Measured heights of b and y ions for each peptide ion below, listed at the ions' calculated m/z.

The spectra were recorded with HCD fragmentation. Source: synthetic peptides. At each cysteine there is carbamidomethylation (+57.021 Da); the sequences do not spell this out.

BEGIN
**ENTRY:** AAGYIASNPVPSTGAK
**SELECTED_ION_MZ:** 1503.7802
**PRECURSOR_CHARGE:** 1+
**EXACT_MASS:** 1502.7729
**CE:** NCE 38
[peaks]
1) 143.081 = 4 b2
2) 147.113 = 6 y1
3) 200.103 = 10 b3
4) 218.150 = 5 y2
5) 275.171 = 17 y3
6) 363.166 = 25 b4
7) 376.219 = 21 y4
8) 463.251 = 12 y5
9) 476.250 = 11 b5
10) 547.287 = 5 b6
11) 560.304 = 100 y6
12) 748.362 = 2 b8
13) 756.425 = 10 y8
END

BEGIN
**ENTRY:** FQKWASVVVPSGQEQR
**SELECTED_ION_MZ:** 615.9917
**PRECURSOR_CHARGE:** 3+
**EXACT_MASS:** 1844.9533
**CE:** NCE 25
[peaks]
1) 175.119 = 1 y1
2) 276.134 = 3 b2
3) 303.178 = 2 y2
4) 401.196 = 82 y7^2
5) 404.229 = 2 b3
6) 424.227 = 9 b7^2
7) 432.220 = 1 y3
8) 450.730 = 11 y8^2
9) 473.761 = 21 b8^2
10) 523.295 = 8 b9^2
11) 560.279 = 1 y4
12) 590.309 = 1 b4
13) 615.338 = 6 b11^2
14) 617.300 = 5 y5
15) 661.346 = 2 b5
16) 704.332 = 7 y6
17) 748.378 = 2 b6
18) 785.920 = 1 y14^2
19) 801.385 = 100 y7
20) 847.446 = 15 b7
21) 900.453 = 7 y8
22) 946.515 = 24 b8
23) 999.522 = 1 y9
24) 1045.583 = 12 b9
END

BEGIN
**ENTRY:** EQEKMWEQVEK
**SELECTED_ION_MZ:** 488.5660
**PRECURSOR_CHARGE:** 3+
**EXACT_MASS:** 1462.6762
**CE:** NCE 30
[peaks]
1) 147.113 = 51 y1
2) 258.108 = 16 b2
3) 276.155 = 50 y2
4) 375.224 = 51 y3
5) 409.706 = 2 y6^2
6) 475.226 = 3 y7^2
7) 481.208 = 3 b7^2
8) 503.282 = 66 y4
9) 539.273 = 35 y8^2
10) 603.795 = 23 y9^2
11) 632.325 = 100 y5
12) 818.404 = 68 y6
13) 832.366 = 6 b6
14) 949.445 = 43 y7
END

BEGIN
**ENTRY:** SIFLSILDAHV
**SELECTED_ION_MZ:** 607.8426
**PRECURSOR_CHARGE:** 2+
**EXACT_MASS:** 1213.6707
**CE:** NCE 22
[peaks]
1) 118.086 = 1 y1
2) 201.123 = 67 b2
3) 255.145 = 7 y2
4) 326.182 = 9 y3
5) 348.192 = 88 b3
6) 377.708 = 1 y7^2
7) 434.250 = 1 y8^2
8) 441.209 = 31 y4
9) 461.276 = 29 b4
10) 507.785 = 65 y9^2
11) 548.308 = 12 b5
12) 549.303 = 5 b10^2
13) 554.293 = 44 y5
14) 564.327 = 1 y10^2
15) 661.392 = 4 b6
16) 667.377 = 29 y6
17) 754.409 = 100 y7
18) 774.476 = 3 b7
19) 867.493 = 39 y8
20) 889.503 = 1 b8
21) 1014.562 = 68 y9
22) 1097.599 = 1 b10
END

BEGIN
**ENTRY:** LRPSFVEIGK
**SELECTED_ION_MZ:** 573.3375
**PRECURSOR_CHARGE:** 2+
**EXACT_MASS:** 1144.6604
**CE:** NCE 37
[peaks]
1) 147.113 = 21 y1
2) 204.134 = 63 y2
3) 270.192 = 13 b2
4) 301.176 = 1 b5^2
5) 317.218 = 19 y3
6) 350.711 = 4 b6^2
7) 415.232 = 4 b7^2
8) 438.745 = 2 y8^2
9) 446.261 = 4 y4
10) 454.277 = 2 b4
11) 471.774 = 1 b8^2
12) 516.795 = 1 y9^2
13) 545.329 = 1 y5
14) 601.346 = 22 b5
15) 692.398 = 1 y6
16) 700.414 = 24 b6
17) 779.430 = 1 y7
18) 829.457 = 100 b7
19) 876.483 = 6 y8
20) 942.541 = 8 b8
21) 999.562 = 9 b9
22) 1032.584 = 1 y9
END

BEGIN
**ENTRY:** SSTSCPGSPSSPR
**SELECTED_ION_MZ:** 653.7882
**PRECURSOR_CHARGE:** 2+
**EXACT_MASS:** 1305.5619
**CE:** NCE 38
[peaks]
1) 175.071 = 3 b2
2) 175.119 = 4 y1
3) 272.172 = 5 y2
4) 392.701 = 7 y8^2
5) 543.289 = 24 y5
6) 687.342 = 13 y7
7) 784.395 = 100 y8
8) 944.425 = 17 y9
9) 1031.458 = 11 y10
END

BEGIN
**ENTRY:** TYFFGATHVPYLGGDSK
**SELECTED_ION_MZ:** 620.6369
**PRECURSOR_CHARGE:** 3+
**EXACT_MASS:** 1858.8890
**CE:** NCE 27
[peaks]
1) 147.113 = 2 y1
2) 234.145 = 17 y2
3) 265.118 = 52 b2
4) 349.172 = 1 y3
5) 406.193 = 2 y4
6) 412.187 = 12 b3
7) 418.711 = 7 y8^2
8) 463.214 = 10 b8^2
9) 463.215 = 10 y5
10) 468.245 = 1 y9^2
11) 512.748 = 1 b9^2
12) 536.775 = 3 y10^2
13) 559.255 = 1 b4
14) 576.299 = 5 y6
15) 587.299 = 5 y11^2
16) 616.277 = 1 b5
17) 622.817 = 3 y12^2
18) 651.328 = 30 y13^2
19) 687.314 = 1 b6
20) 724.862 = 43 y14^2
21) 739.362 = 2 y7
22) 798.396 = 100 y15^2
23) 836.415 = 50 y8
24) 879.928 = 5 y16^2
25) 925.420 = 1 b8
26) 935.483 = 8 y9
27) 1024.489 = 1 b9
28) 1072.542 = 4 y10
29) 1173.590 = 2 y11
30) 1244.627 = 1 y12
31) 1284.605 = 1 b11
32) 1301.648 = 2 y13
END

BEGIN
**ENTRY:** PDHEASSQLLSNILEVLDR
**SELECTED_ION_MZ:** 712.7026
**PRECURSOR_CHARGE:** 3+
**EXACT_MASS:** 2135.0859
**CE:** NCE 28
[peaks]
1) 175.119 = 16 y1
2) 290.146 = 4 y2
3) 403.230 = 6 y3
4) 426.678 = 32 b8^2
5) 479.188 = 4 b4
6) 483.220 = 42 b9^2
7) 502.298 = 14 y4
8) 539.762 = 15 b10^2
9) 550.226 = 3 b5
10) 583.278 = 18 b11^2
11) 631.341 = 31 y5
12) 640.299 = 20 b12^2
13) 696.841 = 21 b13^2
14) 744.425 = 100 y6
15) 753.383 = 5 b14^2
16) 852.348 = 36 b8
17) 857.509 = 22 y7
18) 965.432 = 39 b9
19) 971.552 = 50 y8
20) 1058.584 = 62 y9
21) 1078.516 = 5 b10
22) 1171.668 = 13 y10
END

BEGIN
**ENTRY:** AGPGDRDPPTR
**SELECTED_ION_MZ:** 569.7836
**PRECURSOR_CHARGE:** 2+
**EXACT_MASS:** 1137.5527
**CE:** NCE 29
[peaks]
1) 175.119 = 3 y1
2) 371.204 = 5 y6^2
3) 373.219 = 1 y3
4) 470.272 = 100 y4
5) 554.268 = 1 b6
6) 669.295 = 96 b7
7) 766.348 = 1 b8
8) 964.448 = 2 b10
END

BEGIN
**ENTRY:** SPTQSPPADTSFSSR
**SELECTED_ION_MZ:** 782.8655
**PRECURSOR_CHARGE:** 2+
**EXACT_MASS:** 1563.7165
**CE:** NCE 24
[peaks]
1) 175.119 = 2 y1
2) 185.092 = 7 b2
3) 262.151 = 1 y2
4) 286.140 = 3 b3
5) 349.183 = 3 y3
6) 414.198 = 21 b4
7) 484.228 = 1 y9^2
8) 496.251 = 1 y4
9) 501.230 = 54 b5
10) 532.754 = 34 y10^2
11) 576.270 = 6 y11^2
12) 583.283 = 3 y5
13) 598.283 = 4 b6
14) 640.299 = 3 y12^2
15) 684.331 = 8 y6
16) 690.823 = 6 y13^2
17) 739.350 = 9 y14^2
18) 766.373 = 1 b8
19) 799.358 = 3 y7
20) 870.395 = 1 y8
21) 881.400 = 3 b9
22) 967.448 = 15 y9
23) 982.448 = 1 b10
24) 1064.501 = 100 y10
25) 1151.533 = 40 y11
26) 1216.548 = 1 b12
27) 1279.591 = 6 y12
28) 1303.580 = 1 b13
29) 1380.639 = 5 y13
30) 1390.612 = 1 b14
END

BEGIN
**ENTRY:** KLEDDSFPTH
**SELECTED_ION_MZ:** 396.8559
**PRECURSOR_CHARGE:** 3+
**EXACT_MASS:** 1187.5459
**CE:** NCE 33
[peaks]
1) 129.066 = 1 y2^2
2) 156.077 = 100 y1
3) 177.592 = 11 y3^2
4) 242.186 = 3 b2
5) 251.126 = 1 y4^2
6) 257.124 = 24 y2
7) 354.177 = 40 y3
8) 371.229 = 5 b3
9) 486.256 = 9 b4
10) 501.246 = 3 y4
11) 588.278 = 1 y5
12) 601.283 = 7 b5
13) 688.315 = 7 b6
END

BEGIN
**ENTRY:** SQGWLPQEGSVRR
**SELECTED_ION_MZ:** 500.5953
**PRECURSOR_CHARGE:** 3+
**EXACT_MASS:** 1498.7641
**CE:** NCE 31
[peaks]
1) 175.119 = 5 y1
2) 216.098 = 16 b2
3) 273.119 = 5 b3
4) 287.675 = 1 y5^2
5) 352.196 = 1 y6^2
6) 416.225 = 1 y7^2
7) 459.199 = 1 b4
8) 464.752 = 47 y8^2
9) 521.294 = 23 y9^2
10) 572.283 = 1 b5
11) 574.342 = 3 y5
12) 614.333 = 12 y10^2
13) 642.844 = 100 y11^2
14) 703.385 = 1 y6
15) 706.873 = 1 y12^2
16) 831.443 = 1 y7
17) 928.496 = 4 y8
END